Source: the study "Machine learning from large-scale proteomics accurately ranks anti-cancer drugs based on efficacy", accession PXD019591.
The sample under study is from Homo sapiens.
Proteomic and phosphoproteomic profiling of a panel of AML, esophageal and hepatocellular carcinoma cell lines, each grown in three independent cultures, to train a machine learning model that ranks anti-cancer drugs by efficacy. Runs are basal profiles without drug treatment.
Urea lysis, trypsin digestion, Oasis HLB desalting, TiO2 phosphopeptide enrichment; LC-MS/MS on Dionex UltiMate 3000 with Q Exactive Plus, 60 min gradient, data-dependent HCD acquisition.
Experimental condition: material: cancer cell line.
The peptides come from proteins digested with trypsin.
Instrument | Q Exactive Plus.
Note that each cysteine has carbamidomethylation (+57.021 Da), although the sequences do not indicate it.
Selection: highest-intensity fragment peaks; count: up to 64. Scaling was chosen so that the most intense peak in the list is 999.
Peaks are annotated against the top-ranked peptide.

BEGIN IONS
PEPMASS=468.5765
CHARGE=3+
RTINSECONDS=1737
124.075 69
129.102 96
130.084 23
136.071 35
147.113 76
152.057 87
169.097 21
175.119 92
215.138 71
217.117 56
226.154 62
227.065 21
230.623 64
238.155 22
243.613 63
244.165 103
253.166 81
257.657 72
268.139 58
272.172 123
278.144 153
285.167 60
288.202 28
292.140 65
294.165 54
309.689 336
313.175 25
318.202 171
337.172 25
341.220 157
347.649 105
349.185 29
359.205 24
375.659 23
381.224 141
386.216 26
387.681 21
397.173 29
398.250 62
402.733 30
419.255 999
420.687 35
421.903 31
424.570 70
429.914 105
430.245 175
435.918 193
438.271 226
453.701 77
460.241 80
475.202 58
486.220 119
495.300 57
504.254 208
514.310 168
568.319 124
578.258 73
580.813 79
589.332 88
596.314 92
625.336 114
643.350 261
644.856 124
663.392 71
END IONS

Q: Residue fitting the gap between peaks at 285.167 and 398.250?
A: gap=113.083; residue=leucine or isoleucine (L/I); residue mass=113.084

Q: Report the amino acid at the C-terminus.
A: K, that is, lysine.

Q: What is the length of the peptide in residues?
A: Number of residues: 11.

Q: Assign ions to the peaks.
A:
147.113	y1 +K
244.165	y2 +P
514.310	y4 +NR
257.657	y4++
643.350	y5 +E
285.167	b2 +QR
398.250	b3 +L
495.300	b4 +P
129.102	y1-H2O
130.084	y1-NH3
226.154	y2-H2O
625.336	y5-H2O
313.175	y5-H2O++
268.139	b2-NH3
381.224	b3-NH3
663.392	b6-H3PO4
435.918	precursor-H3PO4+++

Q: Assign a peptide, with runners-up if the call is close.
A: QRLPS(ph)VENRPK (confidence 0.99)

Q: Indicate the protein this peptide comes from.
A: Trinucleotide repeat-containing gene 18 protein (TNRC18, O15417), residues 2767 to 2777.